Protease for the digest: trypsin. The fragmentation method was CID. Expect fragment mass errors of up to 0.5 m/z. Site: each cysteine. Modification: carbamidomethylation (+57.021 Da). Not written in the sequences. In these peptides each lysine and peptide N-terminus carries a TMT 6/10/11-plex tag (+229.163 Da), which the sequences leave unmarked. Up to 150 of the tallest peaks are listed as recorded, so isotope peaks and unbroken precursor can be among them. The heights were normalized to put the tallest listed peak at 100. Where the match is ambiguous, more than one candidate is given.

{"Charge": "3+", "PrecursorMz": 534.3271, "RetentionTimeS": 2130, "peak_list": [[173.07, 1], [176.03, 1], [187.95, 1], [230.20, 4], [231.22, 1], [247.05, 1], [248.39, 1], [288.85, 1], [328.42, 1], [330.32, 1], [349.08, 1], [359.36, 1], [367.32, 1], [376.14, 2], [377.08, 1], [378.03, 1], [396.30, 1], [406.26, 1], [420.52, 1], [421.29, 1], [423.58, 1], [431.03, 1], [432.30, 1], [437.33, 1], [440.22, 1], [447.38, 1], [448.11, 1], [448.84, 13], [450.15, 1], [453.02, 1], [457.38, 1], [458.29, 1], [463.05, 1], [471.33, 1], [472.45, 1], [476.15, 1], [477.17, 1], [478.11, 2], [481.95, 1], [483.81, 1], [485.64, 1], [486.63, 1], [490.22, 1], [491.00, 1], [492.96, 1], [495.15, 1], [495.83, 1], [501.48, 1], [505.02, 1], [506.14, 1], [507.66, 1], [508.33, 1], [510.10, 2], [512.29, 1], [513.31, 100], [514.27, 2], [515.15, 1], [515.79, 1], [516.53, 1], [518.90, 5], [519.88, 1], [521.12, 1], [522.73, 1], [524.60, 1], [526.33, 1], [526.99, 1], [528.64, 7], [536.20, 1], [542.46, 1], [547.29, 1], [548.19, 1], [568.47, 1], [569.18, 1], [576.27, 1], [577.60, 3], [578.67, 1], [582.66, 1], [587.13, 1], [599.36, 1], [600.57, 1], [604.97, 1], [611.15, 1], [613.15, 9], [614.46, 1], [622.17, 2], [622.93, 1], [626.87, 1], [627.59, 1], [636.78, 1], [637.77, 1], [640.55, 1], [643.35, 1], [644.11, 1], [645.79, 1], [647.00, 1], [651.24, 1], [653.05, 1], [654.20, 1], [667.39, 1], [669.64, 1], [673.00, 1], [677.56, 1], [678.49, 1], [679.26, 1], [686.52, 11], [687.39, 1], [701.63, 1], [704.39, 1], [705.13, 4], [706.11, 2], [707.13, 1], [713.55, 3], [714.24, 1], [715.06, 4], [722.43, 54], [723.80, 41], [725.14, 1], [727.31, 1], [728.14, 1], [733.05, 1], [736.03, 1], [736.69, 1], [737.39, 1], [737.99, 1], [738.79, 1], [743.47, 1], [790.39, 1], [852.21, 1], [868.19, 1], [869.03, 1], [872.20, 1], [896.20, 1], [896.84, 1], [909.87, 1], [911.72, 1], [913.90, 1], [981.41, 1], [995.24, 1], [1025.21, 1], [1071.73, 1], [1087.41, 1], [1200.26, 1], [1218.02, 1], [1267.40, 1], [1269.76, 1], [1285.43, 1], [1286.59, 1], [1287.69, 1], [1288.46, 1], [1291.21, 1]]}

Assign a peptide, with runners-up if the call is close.
FAQEYKK, almost certain

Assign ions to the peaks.
376.14: y1, 448.84: y3^2+, 513.31: y4^2+, 577.60: y5^2+, 613.15: y6^2+, 705.13: b4, 528.64: prec-H2O^3+, 706.11: b4 isotope

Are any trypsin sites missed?
1 skipped, after K6.